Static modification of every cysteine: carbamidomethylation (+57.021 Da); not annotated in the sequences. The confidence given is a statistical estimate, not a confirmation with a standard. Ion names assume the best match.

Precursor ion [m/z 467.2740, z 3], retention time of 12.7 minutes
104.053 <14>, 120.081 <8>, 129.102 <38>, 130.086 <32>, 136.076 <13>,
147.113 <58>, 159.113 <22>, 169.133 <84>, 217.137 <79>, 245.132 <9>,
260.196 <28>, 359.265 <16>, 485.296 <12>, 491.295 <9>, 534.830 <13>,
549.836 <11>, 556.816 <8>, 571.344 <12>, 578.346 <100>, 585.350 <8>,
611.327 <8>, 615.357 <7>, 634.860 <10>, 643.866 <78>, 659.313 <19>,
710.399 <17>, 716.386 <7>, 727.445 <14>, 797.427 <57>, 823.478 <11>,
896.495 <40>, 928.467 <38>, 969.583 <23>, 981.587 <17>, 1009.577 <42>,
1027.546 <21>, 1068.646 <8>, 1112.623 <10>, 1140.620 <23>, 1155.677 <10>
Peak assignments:
m/z 104.053: imm(M)
m/z 129.102: y1-H2O
m/z 130.086: y1-NH3
m/z 147.113: y1
m/z 217.137: a2
m/z 245.132: b2
m/z 260.196: y2
m/z 359.265: y3
m/z 485.296: y7^2
m/z 534.830: y8^2
m/z 571.344: y5
m/z 578.346: y9^2
m/z 585.350: int SVK(+114.04)R
m/z 611.327: int K(+114.04)RPD
m/z 634.860: y10-H2O^2
m/z 643.866: y10^2
m/z 727.445: y6
m/z 969.583: y7
m/z 1068.646: y8
m/z 1112.623: a9
m/z 1140.620: b9
m/z 1155.677: y9
Ranking:
1) IMSVK(+114.04)RPDVLK 99%
Chemical formula: C61H110N18O17S | Calculated mass: 1398.8017 Da | Precursor mass error: -1.1 ppm | Bond coverage: 9 of 10 | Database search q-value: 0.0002 | Source protein: E3 ubiquitin-protein ligase NEDD4-like (Nedd4l, Q8CFI0) | Organism: Mus musculus

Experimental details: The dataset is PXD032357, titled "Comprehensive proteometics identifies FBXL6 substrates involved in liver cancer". The specimen is from Mus musculus. Cleaved with trypsin. Fragment spectra were generated by HCD and measured on Orbitrap Fusion.